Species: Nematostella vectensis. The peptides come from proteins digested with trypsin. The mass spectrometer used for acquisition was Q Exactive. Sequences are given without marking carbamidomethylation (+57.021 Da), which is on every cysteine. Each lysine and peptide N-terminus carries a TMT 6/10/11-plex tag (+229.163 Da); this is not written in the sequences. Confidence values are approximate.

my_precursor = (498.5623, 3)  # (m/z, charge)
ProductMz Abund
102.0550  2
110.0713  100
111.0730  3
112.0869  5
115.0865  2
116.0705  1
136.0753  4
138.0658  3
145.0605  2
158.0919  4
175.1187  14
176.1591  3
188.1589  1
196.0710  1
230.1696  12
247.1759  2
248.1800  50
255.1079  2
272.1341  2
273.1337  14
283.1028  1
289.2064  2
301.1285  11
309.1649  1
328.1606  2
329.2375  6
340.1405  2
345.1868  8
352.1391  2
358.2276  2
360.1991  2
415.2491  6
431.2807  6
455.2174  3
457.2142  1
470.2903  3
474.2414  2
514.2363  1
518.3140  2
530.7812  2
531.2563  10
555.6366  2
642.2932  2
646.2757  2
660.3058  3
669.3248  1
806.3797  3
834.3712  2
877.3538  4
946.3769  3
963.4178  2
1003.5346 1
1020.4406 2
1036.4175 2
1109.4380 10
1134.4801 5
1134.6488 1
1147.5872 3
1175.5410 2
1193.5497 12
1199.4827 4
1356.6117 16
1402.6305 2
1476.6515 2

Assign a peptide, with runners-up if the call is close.
HYSGCEGNANR [99%]

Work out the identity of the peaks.
- 175.12: y1
- 360.20: y3
- 474.24: y4
- 531.26: y5
- 660.31: y6
- 877.35: y8
- 309.16: b3^2+
- 834.37: b5
- 963.42: b6
- 1020.44: b7
- 1134.48: b8
- 158.09: y1-17
- 272.13: y2-17
- 457.21: y4-17
- 514.24: y5-17
- 642.29: y6-18
- 946.38: y9-18
- 1109.44: y10-18
- 806.38: a5
- 145.06: int(SG)
- 102.06: E immonium
- 110.07: H immonium
- 112.09: R-17 immonium
- 136.08: Y immonium
- 230.17: tag ion
- 111.07: H immonium M+1

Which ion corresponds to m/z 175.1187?
What appears at m/z 175.1187 is y1, namely the last residue (R), charge 1+.